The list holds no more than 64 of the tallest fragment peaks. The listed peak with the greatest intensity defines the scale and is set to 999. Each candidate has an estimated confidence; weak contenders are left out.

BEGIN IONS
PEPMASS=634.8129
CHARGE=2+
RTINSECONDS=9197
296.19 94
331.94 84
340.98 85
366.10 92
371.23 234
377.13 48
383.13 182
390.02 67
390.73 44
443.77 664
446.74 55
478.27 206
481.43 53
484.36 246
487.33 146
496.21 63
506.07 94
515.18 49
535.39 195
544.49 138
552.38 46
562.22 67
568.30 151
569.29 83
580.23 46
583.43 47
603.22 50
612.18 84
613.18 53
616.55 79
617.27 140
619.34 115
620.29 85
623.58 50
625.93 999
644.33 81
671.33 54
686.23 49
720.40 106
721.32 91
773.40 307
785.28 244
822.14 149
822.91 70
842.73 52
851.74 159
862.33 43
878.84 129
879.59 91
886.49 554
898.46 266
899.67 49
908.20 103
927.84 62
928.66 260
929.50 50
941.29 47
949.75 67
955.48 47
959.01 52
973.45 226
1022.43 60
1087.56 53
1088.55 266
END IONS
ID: [TMT6plex]-DVAEEISNY
Confidence in the match: 99%
Modified residues: a TMT 6/10/11-plex tag on the N-terminus
Bonds covered: 6 of 8
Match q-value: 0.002
Protein: Spectrin beta chain (Sptbn1, A6JQC5)
Position in protein: 788-796
Observed mass: 1267.611 Da
Peptide ends: one end was not made by the enzyme
Residues whose order the peaks leave open: D1-A3
Assigned peaks: y2 at 296.19; y3 at 383.13; y4 at 496.21; b3 at 515.18; b4 at 644.33; b5 at 773.40; b6 at 886.49; b7 at 973.45; b8 at 1087.56; y3-NH3 at 366.10; b7-H2O at 955.48; a3 at 487.33; prec-H2O++ at 625.93

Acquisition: Biological source: Rattus norvegicus. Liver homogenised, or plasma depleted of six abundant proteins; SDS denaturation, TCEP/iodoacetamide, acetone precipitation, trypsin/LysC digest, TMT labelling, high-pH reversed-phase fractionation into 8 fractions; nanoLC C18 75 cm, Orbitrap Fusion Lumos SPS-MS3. Sample conditions: strain: Han Wistar (RjHan:WI); time: 12 weeks on diet; diet: CDAA and CSAA animals mixed in one TMT plex. Digestion was done with trypsin. Mass spectrometer Orbitrap Fusion Lumos, fragmentation CID. Expect fragment mass errors of up to 0.5 m/z.